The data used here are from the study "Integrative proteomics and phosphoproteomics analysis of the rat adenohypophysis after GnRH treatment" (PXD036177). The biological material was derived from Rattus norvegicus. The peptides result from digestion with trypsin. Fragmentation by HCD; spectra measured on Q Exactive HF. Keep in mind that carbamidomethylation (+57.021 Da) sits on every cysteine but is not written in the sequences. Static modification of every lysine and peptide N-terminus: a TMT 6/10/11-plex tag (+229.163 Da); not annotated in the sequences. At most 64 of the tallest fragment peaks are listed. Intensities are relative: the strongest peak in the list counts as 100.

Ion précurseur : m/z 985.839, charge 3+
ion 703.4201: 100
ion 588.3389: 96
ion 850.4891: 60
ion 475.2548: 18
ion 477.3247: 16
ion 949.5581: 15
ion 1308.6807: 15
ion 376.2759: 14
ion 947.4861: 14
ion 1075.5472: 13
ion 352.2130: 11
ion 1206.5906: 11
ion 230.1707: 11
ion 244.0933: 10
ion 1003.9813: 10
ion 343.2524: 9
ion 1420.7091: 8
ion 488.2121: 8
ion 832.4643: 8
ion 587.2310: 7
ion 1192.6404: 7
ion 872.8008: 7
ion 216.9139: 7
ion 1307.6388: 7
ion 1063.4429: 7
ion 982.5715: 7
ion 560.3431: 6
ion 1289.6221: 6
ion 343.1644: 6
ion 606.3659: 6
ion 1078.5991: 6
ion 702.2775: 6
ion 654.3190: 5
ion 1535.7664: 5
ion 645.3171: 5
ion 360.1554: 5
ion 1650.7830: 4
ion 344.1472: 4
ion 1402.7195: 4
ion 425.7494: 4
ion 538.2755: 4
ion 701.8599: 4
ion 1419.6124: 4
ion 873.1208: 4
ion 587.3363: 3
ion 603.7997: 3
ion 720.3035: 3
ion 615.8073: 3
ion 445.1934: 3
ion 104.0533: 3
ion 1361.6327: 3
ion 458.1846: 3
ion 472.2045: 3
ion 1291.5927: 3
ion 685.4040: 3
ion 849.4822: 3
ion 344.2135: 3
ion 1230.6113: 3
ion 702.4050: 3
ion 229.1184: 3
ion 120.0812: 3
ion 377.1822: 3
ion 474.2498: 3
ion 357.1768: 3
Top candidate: NMIPFDQMTIDDLNEVFPETK, probability 99%
Modifications: only the fixed ones
Molecular formula: C126[13C]8H209N27[15N]2O41S2
Calculated monoisotopic mass: 2954.4811 Da
Explained intensity: 79%
Bond coverage: 19 of 20
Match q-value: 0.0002
Organism: Rattus norvegicus
Observed mass: 2954.495 Da
Annotated peaks:
104.0533 immonium M
120.0812 immonium F
229.1184 int. ID
230.1707 cleaved tag
244.0933 int. DQ
343.1644 int. DLN
344.1472 int. IDD
344.2135 b1
352.2130 y4^2
357.1768 int. LNE
360.1554 int. PFD
376.2759 y1
425.7494 y5^2
445.1934 int. TIDD
472.2045 int. DLNE
475.2548 b2
477.3247 y2
488.2121 int. PFDQ
560.3431 a3
588.3389 b3
606.3659 y3
703.4201 y4
720.3035 int. PFDQMT
832.4643 b5
850.4891 y5
947.4861 b6
949.5581 y6
1075.5472 b7
1078.5991 y7
1192.6404 y8
1206.5906 b8
1289.6221 b9-H2O
1307.6388 b9
1402.7195 b10-H2O
1420.7091 b10
1535.7664 b11
1650.7830 b12